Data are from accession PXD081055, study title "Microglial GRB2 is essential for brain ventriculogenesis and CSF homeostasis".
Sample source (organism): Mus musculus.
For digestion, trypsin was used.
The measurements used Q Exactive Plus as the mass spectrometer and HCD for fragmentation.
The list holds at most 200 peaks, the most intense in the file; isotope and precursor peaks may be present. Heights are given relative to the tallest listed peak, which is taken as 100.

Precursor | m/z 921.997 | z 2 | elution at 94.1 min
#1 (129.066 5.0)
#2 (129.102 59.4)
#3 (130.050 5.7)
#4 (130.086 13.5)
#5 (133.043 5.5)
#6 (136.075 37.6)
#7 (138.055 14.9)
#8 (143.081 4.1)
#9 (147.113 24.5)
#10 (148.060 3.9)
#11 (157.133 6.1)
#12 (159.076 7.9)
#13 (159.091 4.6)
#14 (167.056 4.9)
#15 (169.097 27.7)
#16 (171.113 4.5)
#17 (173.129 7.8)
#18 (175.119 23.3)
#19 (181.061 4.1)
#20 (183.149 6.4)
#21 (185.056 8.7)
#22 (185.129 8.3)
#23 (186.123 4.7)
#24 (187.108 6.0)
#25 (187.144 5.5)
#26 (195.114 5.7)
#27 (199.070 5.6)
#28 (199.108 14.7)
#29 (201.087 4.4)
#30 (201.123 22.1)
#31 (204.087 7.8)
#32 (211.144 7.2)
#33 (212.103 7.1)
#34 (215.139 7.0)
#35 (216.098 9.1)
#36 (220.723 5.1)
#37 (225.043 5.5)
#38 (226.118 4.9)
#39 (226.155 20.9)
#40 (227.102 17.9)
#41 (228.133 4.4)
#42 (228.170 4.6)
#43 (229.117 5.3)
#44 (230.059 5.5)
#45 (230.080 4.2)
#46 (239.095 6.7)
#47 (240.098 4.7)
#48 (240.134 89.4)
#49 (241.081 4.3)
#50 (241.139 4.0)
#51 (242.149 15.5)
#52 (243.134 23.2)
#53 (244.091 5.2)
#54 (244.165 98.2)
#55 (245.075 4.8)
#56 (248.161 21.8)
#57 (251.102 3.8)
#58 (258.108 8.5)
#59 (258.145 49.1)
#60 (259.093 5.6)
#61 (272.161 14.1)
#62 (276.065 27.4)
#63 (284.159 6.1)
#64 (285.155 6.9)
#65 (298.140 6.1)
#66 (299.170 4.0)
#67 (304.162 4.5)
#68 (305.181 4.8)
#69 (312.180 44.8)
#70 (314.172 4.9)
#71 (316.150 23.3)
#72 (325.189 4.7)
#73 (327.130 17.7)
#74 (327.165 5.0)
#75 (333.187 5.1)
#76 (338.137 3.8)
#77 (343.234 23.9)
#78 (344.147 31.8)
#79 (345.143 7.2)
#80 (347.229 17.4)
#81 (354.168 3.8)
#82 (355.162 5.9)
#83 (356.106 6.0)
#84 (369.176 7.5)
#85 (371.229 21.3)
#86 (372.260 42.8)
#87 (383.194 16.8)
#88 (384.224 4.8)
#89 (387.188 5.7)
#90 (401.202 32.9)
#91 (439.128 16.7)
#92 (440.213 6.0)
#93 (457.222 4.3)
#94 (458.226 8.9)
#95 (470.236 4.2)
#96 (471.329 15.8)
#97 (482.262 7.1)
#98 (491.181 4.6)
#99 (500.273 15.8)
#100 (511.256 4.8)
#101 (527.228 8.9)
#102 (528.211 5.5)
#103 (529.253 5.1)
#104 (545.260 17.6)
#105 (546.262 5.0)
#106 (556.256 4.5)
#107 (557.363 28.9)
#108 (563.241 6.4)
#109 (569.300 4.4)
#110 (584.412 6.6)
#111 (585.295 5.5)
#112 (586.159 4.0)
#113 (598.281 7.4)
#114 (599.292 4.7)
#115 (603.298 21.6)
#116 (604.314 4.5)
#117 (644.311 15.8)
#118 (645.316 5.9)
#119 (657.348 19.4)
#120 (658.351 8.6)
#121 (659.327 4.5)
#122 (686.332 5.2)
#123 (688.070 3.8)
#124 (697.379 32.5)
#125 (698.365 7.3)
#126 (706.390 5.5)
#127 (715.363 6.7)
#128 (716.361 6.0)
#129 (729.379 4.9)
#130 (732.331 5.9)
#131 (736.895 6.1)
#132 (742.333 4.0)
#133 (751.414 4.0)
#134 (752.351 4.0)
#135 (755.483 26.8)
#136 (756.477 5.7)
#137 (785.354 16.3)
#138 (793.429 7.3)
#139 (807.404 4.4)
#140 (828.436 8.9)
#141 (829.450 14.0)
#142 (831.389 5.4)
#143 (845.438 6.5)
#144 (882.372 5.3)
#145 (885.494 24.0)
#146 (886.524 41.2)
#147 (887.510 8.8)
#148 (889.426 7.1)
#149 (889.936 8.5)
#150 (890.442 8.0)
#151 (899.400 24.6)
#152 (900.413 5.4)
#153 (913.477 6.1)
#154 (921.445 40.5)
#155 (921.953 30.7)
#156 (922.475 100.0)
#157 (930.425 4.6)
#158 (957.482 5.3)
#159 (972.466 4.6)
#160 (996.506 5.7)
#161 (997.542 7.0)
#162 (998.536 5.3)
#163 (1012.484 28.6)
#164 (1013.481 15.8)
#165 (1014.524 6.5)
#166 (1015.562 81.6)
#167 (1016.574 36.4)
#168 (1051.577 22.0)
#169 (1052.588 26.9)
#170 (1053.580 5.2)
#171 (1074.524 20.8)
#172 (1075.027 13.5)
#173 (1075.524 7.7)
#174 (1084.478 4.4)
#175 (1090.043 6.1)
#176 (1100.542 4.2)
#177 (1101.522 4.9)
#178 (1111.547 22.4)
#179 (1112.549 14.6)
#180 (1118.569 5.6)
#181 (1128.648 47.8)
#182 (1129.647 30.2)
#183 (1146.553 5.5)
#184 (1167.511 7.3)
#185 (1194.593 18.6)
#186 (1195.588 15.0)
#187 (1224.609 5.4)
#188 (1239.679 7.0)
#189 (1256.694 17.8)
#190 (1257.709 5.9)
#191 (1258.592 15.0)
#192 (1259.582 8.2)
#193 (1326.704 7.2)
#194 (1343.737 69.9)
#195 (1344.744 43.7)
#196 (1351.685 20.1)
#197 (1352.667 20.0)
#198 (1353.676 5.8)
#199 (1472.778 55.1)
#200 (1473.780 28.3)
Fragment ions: y2 = 244.165, b3-H2O = 240.134, y9 = 1015.562, y12 = 1343.737, y1-H2O = 129.102, y13 = 1472.778, b3 = 258.145, y10 = 1128.648, y12+i = 1344.744, y3 = 372.260, y8 = 886.524, y9+i = 1016.574, int SALE = 401.202, y10+i = 1129.647, y13+i = 1473.780, b2-H2O = 169.097, y7 = 755.483, y1 = 147.113, a4 = 343.234, int LE = 243.134, b4 = 371.229, y2-H2O = 226.155, y11 = 1256.694, int ESQ-H2O = 327.130, b5 = 500.273, y4 = 471.329, int QI = 242.149, int SAL = 272.161, y1-NH3 = 130.086, int SQ = 216.098, int LESQ = 458.226, int AL = 185.129, int SA = 159.076, y14(2+) = 793.429, y12-NH3 = 1326.704, int ESQ = 345.143, b5-H2O = 482.262, y11-NH3 = 1239.679, int LE-CO = 215.139, y9-H2O = 997.542, int GNI = 285.155, b7 = 715.363, y5 = 584.412, int AL-CO = 157.133, y13(2+) = 736.895, b7+i = 716.361, b2 = 187.108, b9 = 957.482, int ALE = 314.172, int GNIV = 384.224, int VK = 228.170, int NI = 228.133, b6-H2O = 569.300, b3-H2O+i = 241.139
Top hit: VSALESQIEMGNIVKPK
Confidence: fairly confident
Other candidates: nothing close
PTMs: none | Elemental formula: C80H139N21O26S | Calculated mass: 1841.9921 Da | Explained intensity: 44% | Bonds covered: 14 of 16 | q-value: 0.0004 | Neutral mass: 1841.979 Da | Residues the ladder does not order: V1-S2, G11-N12